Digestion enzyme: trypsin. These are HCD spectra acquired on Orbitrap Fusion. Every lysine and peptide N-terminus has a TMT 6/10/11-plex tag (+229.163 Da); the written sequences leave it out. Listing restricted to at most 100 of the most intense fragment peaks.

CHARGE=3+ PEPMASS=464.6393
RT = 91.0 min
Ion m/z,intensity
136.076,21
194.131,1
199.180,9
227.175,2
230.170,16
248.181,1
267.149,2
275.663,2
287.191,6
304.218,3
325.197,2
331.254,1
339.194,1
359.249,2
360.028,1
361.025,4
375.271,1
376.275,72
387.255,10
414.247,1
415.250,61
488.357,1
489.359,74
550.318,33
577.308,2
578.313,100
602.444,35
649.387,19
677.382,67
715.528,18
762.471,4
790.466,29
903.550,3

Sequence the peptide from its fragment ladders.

Precursor record: m/z 464.6393 | charge 3+ | neutral mass 1390.896 Da.

The y series goes from the C-terminus, and its starting value is water plus a proton (19.018):
y1 376.275: +357.257 = K(+229.16)
y2 489.359: +113.084 = L/I
y3 602.444: +113.085 = L/I
y4 715.528: +113.084 = L/I
Gap from the last y ion to MH+: 676.38 = an unread stretch

The b ladder begins at 1.007 (a proton) and is read from the N-terminus:
b1 287.191: +286.184 = G with the terminal +229.16
b2 415.250: +128.059 = Q
b3 578.313: +163.063 = Y
b4 677.382: +99.069 = V
b5 790.466: +113.084 = L/I
b6 903.550: +113.084 = L/I
From the last b ion up to MH+ less water: 470.34 = possibly K(+229.16) + L/I

The peptide comes out as GQYVLLIK, calculated mass 1390.895 Da. Caveat: nothing in these steps tells L from I.

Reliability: 99%
Fragment matches: 136.076 immonium Y, 199.180 int. LL-CO, 227.175 int. LL, 230.170 tag ion, 287.191 b1, 359.249 y1-NH3, 376.275 y1, 387.255 a2, 415.250 b2, 489.359 y2, 550.318 a3, 578.313 b3, 602.444 y3, 649.387 a4, 677.382 b4, 715.528 y4, 762.471 a5, 790.466 b5, 903.550 b6